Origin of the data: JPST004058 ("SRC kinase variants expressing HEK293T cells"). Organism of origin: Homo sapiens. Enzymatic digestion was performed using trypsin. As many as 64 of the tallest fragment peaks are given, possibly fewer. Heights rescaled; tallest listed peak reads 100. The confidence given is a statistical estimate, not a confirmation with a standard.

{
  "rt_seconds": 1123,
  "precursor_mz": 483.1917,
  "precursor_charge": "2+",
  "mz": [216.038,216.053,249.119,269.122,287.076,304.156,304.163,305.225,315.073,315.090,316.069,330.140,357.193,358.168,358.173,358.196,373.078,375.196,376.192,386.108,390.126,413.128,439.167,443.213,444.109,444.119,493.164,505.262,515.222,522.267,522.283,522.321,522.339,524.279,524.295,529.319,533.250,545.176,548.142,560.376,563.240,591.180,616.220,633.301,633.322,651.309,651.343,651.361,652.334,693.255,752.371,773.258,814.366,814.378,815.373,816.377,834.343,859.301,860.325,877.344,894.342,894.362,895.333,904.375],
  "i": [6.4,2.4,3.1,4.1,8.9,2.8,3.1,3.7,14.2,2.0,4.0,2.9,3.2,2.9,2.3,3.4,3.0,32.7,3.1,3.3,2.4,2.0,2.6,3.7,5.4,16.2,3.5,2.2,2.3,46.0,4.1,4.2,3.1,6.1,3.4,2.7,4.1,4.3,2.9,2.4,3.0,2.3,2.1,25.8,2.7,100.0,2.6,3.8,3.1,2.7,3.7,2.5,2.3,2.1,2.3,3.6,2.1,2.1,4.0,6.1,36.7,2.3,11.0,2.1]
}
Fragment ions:
287.076: a2
304.163: y2
315.073: b2
357.193: y3-18
358.173: y3-17
373.078: int(Y(+79.97)E)
375.196: y3
439.167: y6-17^2
444.119: b3
522.267: y4
591.180: b4
633.301: y5-18
651.309: y5
773.258: b6-18
894.342: y6
Possible peptides:
* AY(+79.97)EFAER (confidence 99%)
PTMs: phosphorylation on Y2 | Calculated monoisotopic mass: 964.3692 Da | Explained intensity: 64% | Measured neutral mass: 964.369 Da